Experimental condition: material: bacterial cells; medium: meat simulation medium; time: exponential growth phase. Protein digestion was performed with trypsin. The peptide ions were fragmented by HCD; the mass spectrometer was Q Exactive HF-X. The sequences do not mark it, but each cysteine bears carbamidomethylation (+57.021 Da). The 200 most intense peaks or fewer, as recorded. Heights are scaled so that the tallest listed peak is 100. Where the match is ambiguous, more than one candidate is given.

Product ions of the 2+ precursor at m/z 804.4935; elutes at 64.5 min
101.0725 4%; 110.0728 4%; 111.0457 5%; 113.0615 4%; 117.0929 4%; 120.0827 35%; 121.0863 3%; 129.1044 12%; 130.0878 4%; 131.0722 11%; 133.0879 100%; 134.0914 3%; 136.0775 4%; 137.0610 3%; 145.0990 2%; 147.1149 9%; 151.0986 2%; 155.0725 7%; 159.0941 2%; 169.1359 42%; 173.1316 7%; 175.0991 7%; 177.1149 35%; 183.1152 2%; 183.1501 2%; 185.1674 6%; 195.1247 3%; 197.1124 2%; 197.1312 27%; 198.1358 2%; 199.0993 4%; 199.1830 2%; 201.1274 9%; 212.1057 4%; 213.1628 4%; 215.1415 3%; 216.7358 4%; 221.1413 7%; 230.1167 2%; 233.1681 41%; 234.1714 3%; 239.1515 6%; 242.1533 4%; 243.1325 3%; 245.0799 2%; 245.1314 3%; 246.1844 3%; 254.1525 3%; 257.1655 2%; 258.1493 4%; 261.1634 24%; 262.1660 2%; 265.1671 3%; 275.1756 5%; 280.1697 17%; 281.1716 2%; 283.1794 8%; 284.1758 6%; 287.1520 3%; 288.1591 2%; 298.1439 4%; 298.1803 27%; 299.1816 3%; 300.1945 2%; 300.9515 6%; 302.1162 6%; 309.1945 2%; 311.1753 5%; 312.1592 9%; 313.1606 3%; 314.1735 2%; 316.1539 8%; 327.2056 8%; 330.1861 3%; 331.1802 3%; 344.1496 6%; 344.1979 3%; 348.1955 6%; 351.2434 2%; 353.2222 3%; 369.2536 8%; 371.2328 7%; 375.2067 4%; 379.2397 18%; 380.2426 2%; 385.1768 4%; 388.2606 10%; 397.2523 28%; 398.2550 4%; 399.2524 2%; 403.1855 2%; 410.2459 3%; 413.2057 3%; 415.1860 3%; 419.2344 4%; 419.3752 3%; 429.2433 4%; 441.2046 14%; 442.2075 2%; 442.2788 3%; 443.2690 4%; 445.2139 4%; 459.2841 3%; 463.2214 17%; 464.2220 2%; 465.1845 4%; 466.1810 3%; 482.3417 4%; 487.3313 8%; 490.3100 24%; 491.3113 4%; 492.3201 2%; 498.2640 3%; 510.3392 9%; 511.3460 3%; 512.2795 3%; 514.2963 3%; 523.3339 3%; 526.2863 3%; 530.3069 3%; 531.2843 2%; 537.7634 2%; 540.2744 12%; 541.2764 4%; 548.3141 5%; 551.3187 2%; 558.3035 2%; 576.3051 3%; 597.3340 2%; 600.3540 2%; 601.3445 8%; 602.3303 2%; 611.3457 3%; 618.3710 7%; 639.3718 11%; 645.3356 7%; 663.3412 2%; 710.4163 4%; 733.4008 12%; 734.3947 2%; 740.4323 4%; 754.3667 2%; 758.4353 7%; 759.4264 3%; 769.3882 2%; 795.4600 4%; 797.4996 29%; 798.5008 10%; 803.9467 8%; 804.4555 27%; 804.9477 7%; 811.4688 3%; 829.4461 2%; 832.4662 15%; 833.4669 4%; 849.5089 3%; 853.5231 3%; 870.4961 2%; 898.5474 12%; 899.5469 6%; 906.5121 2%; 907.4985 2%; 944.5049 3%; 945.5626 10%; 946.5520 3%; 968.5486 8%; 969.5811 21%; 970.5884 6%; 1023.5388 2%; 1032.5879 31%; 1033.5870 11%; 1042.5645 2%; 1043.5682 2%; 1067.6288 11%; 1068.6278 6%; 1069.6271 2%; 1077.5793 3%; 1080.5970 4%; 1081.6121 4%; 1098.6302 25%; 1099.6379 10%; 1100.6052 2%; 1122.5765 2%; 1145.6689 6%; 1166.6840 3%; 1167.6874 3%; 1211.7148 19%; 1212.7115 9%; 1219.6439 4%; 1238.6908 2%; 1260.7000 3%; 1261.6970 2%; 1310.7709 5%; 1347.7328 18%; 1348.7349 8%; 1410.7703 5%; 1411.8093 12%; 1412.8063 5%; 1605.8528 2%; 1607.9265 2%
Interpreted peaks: 147.11 is y1 | 275.18 is y2 | 388.26 is y3 | 487.33 is y4 | 797.50 is y7 | 399.25 is y7++ | 898.55 is y8 | 969.58 is y9 | 1098.63 is y10 | 1211.71 is y11 | 197.13 is b2 | 298.18 is b3 | 397.25 is b4 | 510.34 is b5 | 710.42 is b7 | 811.47 is b8 | 129.10 is y1-H2O | 130.09 is y1-NH3 | 257.17 is y2-H2O | 258.15 is y2-NH3 | 371.23 is y3-NH3 | 1081.61 is y10-NH3 | 280.17 is b3-H2O | 379.24 is b4-H2O | 169.14 is a2 | 369.25 is a4 | 482.34 is a5 | 300.19 is int VTV | 311.18 is int PNV | 314.17 is int IEA | 410.25 is int PNVV | 523.33 is int PNVVL | 101.07 is Imm-Q | 198.14 is b2 13C | 281.17 is b3-H2O 13C | 299.18 is b3 13C | 380.24 is b4-H2O 13C | 398.26 is b4 13C | 511.35 is b5 13C | 798.50 is y7 13C | 899.55 is y8 13C | 970.59 is y9 13C | 1099.64 is y10 13C | 1212.71 is y11 13C
Candidate: PVTVIEATPNVVLQK, probability 0.90
Calculated mass: 1606.9294 Da | Error: +26.7 ppm | Explained intensity: 31% | Backbone bonds with an ion: 11 of 14 | Organism: Brochothrix thermosphacta | Precursor neutral mass: 1606.972 Da | Cleavage: one end was not made by the enzyme | Residues the ladder does not order: P1-V2, P9-V11